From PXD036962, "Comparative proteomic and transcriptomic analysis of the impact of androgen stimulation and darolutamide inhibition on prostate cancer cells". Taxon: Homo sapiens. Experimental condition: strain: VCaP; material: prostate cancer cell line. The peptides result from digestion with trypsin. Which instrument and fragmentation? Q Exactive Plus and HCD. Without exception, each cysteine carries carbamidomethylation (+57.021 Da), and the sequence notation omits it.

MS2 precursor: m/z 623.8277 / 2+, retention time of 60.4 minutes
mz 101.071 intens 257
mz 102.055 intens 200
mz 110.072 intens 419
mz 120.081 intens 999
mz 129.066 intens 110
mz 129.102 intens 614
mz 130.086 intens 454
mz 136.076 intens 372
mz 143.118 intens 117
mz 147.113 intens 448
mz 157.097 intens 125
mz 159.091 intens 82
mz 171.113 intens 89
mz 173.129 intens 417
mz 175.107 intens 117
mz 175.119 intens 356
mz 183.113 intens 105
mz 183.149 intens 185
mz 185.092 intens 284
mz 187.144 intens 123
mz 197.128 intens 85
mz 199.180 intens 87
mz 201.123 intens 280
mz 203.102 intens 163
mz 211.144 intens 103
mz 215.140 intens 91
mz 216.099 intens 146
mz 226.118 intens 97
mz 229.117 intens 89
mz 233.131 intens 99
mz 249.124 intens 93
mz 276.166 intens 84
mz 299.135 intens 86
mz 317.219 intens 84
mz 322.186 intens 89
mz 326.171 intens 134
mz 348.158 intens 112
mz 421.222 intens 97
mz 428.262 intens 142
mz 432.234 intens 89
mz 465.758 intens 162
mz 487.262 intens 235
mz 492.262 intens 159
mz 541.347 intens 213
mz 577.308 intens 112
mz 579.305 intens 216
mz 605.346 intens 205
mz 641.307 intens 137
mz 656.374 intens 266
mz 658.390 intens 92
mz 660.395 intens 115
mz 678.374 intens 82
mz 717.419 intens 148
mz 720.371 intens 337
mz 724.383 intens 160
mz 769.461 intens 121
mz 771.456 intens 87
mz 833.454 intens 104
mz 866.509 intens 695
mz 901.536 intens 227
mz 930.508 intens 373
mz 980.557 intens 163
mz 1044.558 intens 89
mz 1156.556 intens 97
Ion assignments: 175.107 -> a2, 175.119 -> y1, 185.092 -> b2-H2O, 203.102 -> b2, 299.135 -> b3-H2O, 421.222 -> y3, 428.262 -> y4-CH4SO, 465.758 -> y8 2+, 492.262 -> y4, 541.347 -> y5-CH4SO, 605.346 -> y5, 656.374 -> y6-CH4SO, 720.371 -> y6, 769.461 -> y7-CH4SO, 833.454 -> y7, 866.509 -> y8-CH4SO, 930.508 -> y8, 980.557 -> y9-CH4SO, 1044.558 -> y9
Interpretation: TTNPLDLAVM(+15.99)R
How sure: 0.99
Other candidates: -
Calculated mass: 1245.6387 Da; Mass error: +1.7 ppm; Explained intensity: 33%; Bonds covered: 8 of 10; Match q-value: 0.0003; Source protein: Bromodomain adjacent to zinc finger domain protein 2A (BAZ2A, Q9UIF9); Residues: 1579-1589; Species: Homo sapiens; Observed mass: 1245.641 Da; Residues the ladder does not order: V9-M10